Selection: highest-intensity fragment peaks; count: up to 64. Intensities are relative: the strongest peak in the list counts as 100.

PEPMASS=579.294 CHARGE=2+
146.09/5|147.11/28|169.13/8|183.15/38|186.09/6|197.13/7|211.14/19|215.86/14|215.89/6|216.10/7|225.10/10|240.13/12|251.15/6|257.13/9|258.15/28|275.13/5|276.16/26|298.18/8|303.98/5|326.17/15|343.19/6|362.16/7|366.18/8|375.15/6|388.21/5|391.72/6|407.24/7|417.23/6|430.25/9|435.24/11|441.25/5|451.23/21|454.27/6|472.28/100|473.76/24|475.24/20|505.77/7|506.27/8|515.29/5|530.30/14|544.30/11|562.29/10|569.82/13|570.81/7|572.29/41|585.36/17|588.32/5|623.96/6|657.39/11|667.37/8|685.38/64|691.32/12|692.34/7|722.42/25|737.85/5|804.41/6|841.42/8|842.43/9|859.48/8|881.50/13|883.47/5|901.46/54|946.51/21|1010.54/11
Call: AGQPLESDNVK
Match confidence: secure
Alternative assignments: none
Molecular formula: C48H80N14O19 | Calculated monoisotopic mass: 1156.5724 Da | Bond coverage: 6 of 10 | Protein match: TBC1 domain family member 24 (TBC1D24, Q29RJ2) | Position in protein: 256-266 | Neutral mass: 1156.573 Da | Order not shown by the fragments: A1-Q3, D8-V10
Peak annotations: 901.46 -> y8; 147.11 -> y1; 451.23 -> y8^2; 475.24 -> y4; 691.32 -> y6; 562.29 -> y5; 257.13 -> b3; 506.27 -> y9-H2O^2; 804.41 -> y7; 343.19 -> y3-NH3; 883.47 -> y8-H2O

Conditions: Species of origin: Bos taurus. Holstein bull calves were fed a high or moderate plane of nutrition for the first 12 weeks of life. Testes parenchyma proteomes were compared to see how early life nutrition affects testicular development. Sample conditions: material: testes parenchyma. The protein sample was treated with trypsin for digestion. The fragmentation method was HCD, and the measurements were made on Q Exactive.